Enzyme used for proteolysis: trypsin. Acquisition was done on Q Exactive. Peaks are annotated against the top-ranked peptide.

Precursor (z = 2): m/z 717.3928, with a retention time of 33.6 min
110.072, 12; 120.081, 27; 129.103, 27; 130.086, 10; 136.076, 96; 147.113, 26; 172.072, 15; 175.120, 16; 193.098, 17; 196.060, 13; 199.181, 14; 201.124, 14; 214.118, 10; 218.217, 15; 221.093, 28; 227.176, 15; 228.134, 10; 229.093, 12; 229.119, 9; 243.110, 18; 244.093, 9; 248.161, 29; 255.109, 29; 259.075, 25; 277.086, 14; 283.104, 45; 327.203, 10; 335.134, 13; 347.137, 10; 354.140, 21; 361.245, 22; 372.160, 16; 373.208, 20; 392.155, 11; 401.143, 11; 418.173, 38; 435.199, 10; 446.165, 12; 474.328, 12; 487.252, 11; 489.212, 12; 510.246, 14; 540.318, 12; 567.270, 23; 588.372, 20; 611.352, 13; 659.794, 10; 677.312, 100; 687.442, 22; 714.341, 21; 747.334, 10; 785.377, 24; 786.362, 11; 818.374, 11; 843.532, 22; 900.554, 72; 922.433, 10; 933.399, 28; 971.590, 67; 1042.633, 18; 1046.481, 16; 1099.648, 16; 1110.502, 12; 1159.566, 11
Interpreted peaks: y1+ +K (147.113), y2+ +T (248.161), y3+ +I (361.245), y4+ +I (474.328), y5+ +N (588.372), y6+ +V (687.442), y8+ +GV (843.532), y9+ +G (900.554), y10+ +A (971.590), y11+ +A (1042.633), y12+ +G (1099.648), b2+ +YG (221.093), b3+ +N (335.134), b4+ +G (392.155), b9+ (747.334), y1-H2O+ (129.103), y1-NH3+ (130.086), b5-NH3+ (446.165), a2+ (193.098), int. GGV (214.118), int. GNG (229.093), int. NGA (243.110), int. VNI (327.203), imm Y (136.076)
Top hit: YGNGAAGGVVNIITK - confident
Chemical formula: C63H104N18O20
Error: +2.5 ppm
Intensity explained: 44%
Bonds covered: 12 of 14
Precursor neutral mass: 1432.771 Da
Residues whose order the peaks leave open: Y1-G2, G8-V9
Probable second peptide in the scan: EM[Oxidation]LLDAMENPEK (2+), giving b2+ (277.086), y3+ (373.208), y4+ (487.252), y7+ (818.374), y8+ (933.399), y9+ (1046.481), y10+ (1159.566)